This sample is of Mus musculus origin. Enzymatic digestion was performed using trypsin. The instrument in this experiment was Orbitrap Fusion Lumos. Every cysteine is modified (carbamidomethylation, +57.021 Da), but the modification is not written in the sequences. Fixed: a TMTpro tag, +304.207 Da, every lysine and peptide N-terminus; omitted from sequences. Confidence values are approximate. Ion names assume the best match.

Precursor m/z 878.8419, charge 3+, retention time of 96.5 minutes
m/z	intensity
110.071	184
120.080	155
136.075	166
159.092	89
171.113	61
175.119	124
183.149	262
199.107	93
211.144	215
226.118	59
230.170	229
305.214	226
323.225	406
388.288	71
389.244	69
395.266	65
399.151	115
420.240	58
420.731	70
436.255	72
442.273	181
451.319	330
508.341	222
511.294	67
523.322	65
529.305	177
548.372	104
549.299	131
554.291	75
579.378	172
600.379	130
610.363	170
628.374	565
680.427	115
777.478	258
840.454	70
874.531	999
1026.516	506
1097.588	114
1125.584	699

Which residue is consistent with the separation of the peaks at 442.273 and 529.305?
The difference is 87.032, which corresponds to serine (S), residue mass 87.032.

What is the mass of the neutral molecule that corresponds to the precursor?
Neutral mass: 2633.504 Da; formula: (m/z − 1.00728) × 3.

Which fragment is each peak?
451.319  y1
508.341  y2
579.378  y3
680.427  y4
777.478  y5
389.244  y5++
874.531  y6
442.273  b1
529.305  b2
628.374  b3
840.454  b5
420.731  b5++
1026.516  b7
1125.584  b8
511.294  b2-H2O
610.363  b3-H2O
554.291  b8-H2O++
600.379  a3
1097.588  a8
171.113  int PT-CO
183.149  int PL-CO
199.107  int PT
211.144  int PL
395.266  int PLLA
399.151  int PDEG
436.255  int QLPP
523.322  int PLLAQ
110.071  imm(H)
305.214  cleaved tag

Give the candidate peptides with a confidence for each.
HSVPDEGVPLLAQLPPTAGK
Reliability: 99%

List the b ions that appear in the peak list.
b1, b2, b3, b5, b7 and b8.